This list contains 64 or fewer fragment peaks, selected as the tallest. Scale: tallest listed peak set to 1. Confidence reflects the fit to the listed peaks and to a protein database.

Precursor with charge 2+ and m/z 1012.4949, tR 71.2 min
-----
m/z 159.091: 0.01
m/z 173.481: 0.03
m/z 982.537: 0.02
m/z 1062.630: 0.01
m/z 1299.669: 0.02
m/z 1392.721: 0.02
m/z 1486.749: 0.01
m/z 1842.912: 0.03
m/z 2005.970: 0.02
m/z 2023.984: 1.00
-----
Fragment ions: 1392.721 y11 | 1299.669 b11 | 1842.912 b15 | 2023.984 precursor | 159.091 immonium W
Possible peptides: {"NLM[Oxidation]EQPIKVTEWQQTY": "uncertain"}

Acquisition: Sample organism: Homo sapiens. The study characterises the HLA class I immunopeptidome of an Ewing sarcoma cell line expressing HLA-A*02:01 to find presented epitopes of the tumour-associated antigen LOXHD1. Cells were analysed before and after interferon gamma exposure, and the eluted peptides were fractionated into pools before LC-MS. Sample conditions: run type: fraction series; strain: SK-N-MC expressing HLA-A*02:01; material: cells; health: Ewing sarcoma; treatment: untreated; extract: HLA class I peptides (bb7.2 immunoprecipitation); fraction: 6. Which protease was used? None; the peptides were measured undigested. Note that the instrument was Orbitrap Fusion.